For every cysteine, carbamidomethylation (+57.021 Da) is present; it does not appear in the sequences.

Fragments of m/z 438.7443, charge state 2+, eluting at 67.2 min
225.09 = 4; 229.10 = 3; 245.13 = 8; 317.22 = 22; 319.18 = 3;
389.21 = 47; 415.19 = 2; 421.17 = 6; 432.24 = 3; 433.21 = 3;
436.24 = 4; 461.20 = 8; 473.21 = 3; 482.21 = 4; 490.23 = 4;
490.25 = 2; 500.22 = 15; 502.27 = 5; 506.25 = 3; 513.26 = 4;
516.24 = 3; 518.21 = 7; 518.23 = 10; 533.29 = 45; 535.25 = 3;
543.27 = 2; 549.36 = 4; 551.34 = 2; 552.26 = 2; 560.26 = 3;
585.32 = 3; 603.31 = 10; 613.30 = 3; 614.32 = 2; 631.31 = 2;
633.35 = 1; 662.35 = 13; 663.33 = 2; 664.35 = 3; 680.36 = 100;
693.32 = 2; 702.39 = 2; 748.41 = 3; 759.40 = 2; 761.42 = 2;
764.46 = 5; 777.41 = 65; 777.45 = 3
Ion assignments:
  317.22 y3
  432.24 y4
  533.29 y5
  680.36 y6
  777.41 y7
  389.21 y7++
  560.26 b5
  662.35 y6-H2O
  663.33 y6-NH3
  759.40 y7-H2O
  245.13 int(PF)
  421.17 int(FTDG)
  461.20 int(PFTD)
  631.31 int(PFTDGI)
Likeliest peptide: VPFTDGIK (99%)
Mods: none
Molecular formula: C41H65N9O12
Calculated monoisotopic mass: 875.4753 Da
Precursor error: -1.4 ppm
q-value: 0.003
Protein: Protein translocase subunit SecA (secA, A0A1M5JL05)
Position in protein: 921-928
Precursor neutral mass: 875.474 Da
Termini: one end was not made by the enzyme
Residues whose order the peaks leave open: G6-K8

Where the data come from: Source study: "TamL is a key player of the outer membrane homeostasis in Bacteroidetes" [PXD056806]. The sample is from Flavobacterium johnsoniae. Experimental condition: medium: CYE medium. Digestion enzyme: trypsin. Spectra were acquired on timsTOF Pro.